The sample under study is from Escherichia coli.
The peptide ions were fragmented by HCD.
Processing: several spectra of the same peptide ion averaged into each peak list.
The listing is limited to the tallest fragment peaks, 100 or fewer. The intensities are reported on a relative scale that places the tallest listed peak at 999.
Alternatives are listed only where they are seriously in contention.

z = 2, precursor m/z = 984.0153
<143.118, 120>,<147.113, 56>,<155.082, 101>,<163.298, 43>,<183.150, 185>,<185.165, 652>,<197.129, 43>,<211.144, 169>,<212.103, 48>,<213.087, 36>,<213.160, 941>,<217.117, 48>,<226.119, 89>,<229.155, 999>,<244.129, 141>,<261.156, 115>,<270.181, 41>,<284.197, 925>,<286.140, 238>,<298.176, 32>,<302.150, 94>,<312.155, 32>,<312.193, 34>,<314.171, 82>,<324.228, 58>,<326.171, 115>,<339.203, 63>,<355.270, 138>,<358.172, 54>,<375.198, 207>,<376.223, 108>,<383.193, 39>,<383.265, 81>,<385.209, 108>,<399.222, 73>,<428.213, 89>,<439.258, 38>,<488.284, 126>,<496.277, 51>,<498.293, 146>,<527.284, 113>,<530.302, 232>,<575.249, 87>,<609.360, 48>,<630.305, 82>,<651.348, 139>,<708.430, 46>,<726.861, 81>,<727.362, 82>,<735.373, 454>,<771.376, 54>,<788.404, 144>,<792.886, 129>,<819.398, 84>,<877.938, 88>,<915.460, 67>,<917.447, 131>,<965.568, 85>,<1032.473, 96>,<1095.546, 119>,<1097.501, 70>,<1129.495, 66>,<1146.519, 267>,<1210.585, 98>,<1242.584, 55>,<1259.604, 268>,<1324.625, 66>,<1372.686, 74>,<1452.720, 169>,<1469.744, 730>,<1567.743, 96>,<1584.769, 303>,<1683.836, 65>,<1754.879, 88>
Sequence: IVAVDPILNDEHYINNK
Probability: 99%
Chemical formula: C88H139N23O28
Theoretical neutral mass: 1966.0160 Da
Explained intensity: 72%
Bond coverage: 15 of 16
Peak annotations: 147.113 y1, 183.150 int. PI-28, 185.165 a2, 211.144 int. PI, 213.087 int. DP, 213.160 b2, 244.129 y2-17, 261.156 y2, 270.181 int. VAV, 284.197 b3, 286.140 int. AVD, 312.155 int. VDP, 324.228 int. PIL, 326.171 int. DPI, 355.270 a4, 358.172 y3-17, 375.198 y3, 383.193 int. AVDP, 383.265 b4, 385.209 int. VAVD, 439.258 int. DPIL, 488.284 y4, 498.293 b5, 630.305 y10(2+), 651.348 y5, 708.430 b7, 726.861 y12-17(2+), 727.362 y12-17(2+)+i, 735.373 y12(2+), 771.376 y6-17, 788.404 y6, 792.886 y13(2+), 877.938 y15(2+), 917.447 y7, 1032.473 y8, 1129.495 y9-17, 1146.519 y9, 1242.584 y10-17, 1259.604 y10, 1372.686 y11, 1452.720 y12-17, 1469.744 y12, 1567.743 y13-17, 1584.769 y13, 1683.836 y14, 1754.879 y15